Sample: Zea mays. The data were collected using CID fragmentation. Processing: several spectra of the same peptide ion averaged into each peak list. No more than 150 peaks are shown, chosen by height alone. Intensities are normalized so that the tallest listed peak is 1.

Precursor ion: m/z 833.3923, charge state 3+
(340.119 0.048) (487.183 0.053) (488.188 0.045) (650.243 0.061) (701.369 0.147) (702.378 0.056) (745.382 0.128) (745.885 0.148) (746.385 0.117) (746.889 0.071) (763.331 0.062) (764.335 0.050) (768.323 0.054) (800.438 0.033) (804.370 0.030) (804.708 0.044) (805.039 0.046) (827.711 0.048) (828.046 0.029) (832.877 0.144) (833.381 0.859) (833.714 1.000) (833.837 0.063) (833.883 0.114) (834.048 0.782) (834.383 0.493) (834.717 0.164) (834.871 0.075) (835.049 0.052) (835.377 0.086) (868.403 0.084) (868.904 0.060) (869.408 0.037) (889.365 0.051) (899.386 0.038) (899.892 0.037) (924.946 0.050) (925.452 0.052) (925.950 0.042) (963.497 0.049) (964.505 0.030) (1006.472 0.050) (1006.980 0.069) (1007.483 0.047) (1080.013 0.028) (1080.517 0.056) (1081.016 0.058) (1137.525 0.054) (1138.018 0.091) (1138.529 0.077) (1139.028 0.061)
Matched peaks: b_3+ at 340.119, b_4+ at 487.183, b_5+ at 650.243, y_6+ at 701.369, y_6+ isotope at 702.378, b_6+ at 763.331, b_6+ isotope at 764.335, b_14++ at 768.323, y_7+ at 800.438, y_14++ at 804.370, precursor-NH3+++ at 827.711, precursor-NH3+++ isotope at 828.046, precursor+++ at 833.381, precursor+++ isotope at 833.714, precursor+++ 2nd isotope at 834.048, precursor+++ 3rd isotope at 834.383, y_16++ at 868.403, y_16++ isotope at 868.904, y_16++ 2nd isotope at 869.408, b_16++ at 899.386, b_16++ isotope at 899.892, y_17++ at 924.946, y_17++ isotope at 925.452, y_17++ 2nd isotope at 925.950, y_8+ at 963.497, y_8+ isotope at 964.505, y_18++ at 1006.472, y_18++ isotope at 1006.980, y_18++ 2nd isotope at 1007.483, y_19++ at 1080.013, y_19++ isotope at 1080.517, y_19++ 2nd isotope at 1081.016, y_20++ at 1137.525, y_20++ isotope at 1138.018, y_20++ 2nd isotope at 1138.529, y_20++ 3rd isotope at 1139.028
Sequences that fit:
- SHDFYIAGESYAGHYVPQLSEK: fairly confident
Mods: none; Share of listed intensity explained: 78%; Cleavages seen: 9 of 21